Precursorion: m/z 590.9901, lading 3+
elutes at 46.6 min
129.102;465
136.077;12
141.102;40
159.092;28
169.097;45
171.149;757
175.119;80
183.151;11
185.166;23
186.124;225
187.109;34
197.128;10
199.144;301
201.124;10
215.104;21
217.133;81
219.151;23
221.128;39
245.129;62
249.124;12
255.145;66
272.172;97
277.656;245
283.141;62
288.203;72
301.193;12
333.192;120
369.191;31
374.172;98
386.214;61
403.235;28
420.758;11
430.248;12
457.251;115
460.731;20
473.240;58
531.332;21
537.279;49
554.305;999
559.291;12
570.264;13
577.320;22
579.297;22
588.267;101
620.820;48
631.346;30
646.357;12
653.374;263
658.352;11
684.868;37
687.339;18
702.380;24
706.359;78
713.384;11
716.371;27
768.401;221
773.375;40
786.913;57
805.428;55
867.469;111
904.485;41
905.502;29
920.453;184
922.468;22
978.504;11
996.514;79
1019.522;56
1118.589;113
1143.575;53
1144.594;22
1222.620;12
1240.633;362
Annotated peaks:
175.119,y1
272.172,y2
386.214,y3
457.251,y4
554.305,y5
277.656,y5^2
653.374,y6
768.401,y7
867.469,y8
996.514,y9
1143.575,y10
1240.633,y11
620.820,y11^2
684.868,y12^2
713.384,y13^2
786.913,y14^2
199.144,b2
403.235,b4
531.332,b5
904.485,b8
1118.589,b10
255.145,y2-NH3
369.191,y3-NH3
537.279,y5-NH3
978.504,y9-H2O
1222.620,y11-H2O
171.149,a2
141.102,int. PA-CO
169.097,int. PA
186.124,int. GK
187.109,int. VD-CO
197.128,int. VP
215.104,int. VD
217.133,int. PF-CO
245.129,int. PF
283.141,int. PAN
333.192,int. FGK
374.172,int. PFE
430.248,int. FGKP
473.240,int. PFEV
588.267,int. PFEVD
687.339,int. PFEVDV
Matches:
1. VVFGKPFEVDVPANPR - firm, 99%
Modified residues: none
Theoretical neutral mass: 1769.9465 Da
Intensity explained: 79%
Bond coverage: 14 of 15
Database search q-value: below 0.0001
Protein match: Transferase (Partial match) (FRAAL2254, Q0RNI5)
Neutral mass: 1769.948 Da
Order not fixed by the main ion series: none

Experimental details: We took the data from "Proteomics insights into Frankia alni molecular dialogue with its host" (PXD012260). Species sampled: Frankia alni ACN14a. Sample details: strain: ACN14a. Digest: trypsin. Instrument used: Q Exactive.